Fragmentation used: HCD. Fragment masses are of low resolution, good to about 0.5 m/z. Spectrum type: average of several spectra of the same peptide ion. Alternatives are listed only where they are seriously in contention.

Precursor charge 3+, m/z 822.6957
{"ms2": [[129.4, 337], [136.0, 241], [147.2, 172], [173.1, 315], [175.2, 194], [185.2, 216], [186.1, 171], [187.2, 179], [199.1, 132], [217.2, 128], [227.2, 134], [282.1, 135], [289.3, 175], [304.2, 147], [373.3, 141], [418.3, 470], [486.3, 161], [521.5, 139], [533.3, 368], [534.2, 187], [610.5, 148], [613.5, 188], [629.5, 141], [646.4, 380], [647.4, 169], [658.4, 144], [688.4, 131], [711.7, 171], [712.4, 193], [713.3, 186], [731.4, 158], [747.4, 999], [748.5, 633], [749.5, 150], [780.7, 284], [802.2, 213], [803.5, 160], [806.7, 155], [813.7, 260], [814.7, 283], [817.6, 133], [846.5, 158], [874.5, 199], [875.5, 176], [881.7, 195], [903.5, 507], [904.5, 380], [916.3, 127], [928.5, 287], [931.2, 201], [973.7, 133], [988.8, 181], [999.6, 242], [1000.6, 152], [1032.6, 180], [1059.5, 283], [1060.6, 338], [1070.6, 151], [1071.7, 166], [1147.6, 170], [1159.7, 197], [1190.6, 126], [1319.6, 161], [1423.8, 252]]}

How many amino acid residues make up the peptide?
Length: 22 residues.

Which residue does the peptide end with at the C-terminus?
Arginine (R).

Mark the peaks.
imm. Y at 136.0, a2 at 173.1, y1 at 175.2, y3 at 289.3, a4 at 373.3, y4 at 418.3, y5 at 533.3, y6 at 646.4, y6 isotope at 647.4, y7 at 747.4, y7 isotope at 748.5, y8 at 846.5, y16-H2O 2+ at 874.5, y9 at 903.5, y10 at 1032.6, b9 at 1059.5, y11 at 1147.6, b11 at 1319.6

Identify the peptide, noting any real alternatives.
SILSHYDDQMEDEGVTLDEGGR, near certain